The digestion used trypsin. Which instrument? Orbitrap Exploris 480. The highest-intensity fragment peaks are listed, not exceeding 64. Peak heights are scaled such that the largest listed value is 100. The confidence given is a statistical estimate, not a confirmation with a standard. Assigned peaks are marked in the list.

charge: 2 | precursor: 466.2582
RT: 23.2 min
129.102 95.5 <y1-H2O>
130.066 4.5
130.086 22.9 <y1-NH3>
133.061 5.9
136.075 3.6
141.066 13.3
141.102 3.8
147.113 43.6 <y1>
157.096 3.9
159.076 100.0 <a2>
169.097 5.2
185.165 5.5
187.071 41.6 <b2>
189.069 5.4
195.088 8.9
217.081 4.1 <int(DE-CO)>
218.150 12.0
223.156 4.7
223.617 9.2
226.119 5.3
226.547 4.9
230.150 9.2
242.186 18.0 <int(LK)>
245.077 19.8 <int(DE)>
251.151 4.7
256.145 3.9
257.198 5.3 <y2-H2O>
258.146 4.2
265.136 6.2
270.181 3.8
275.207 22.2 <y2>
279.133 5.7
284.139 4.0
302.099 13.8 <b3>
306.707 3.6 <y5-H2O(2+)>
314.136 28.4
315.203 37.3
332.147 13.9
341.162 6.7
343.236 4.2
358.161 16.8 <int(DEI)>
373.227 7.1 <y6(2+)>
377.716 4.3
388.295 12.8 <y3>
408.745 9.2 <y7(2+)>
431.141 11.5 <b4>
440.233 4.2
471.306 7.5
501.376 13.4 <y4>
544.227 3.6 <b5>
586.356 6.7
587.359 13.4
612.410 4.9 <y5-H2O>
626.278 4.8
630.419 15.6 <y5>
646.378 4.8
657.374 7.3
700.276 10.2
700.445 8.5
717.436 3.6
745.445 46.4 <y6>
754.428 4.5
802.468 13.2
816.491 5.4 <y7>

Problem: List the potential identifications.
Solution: DADEILKK
Reliability: 99%
Probable co-eluting peptide: GHHPQSPWGVPAK/3 at m/z 466.57, with b2 at 195.088, y2 at 218.150, y3 at 315.203, b3 at 332.147, y6 at 657.374, y7 at 754.428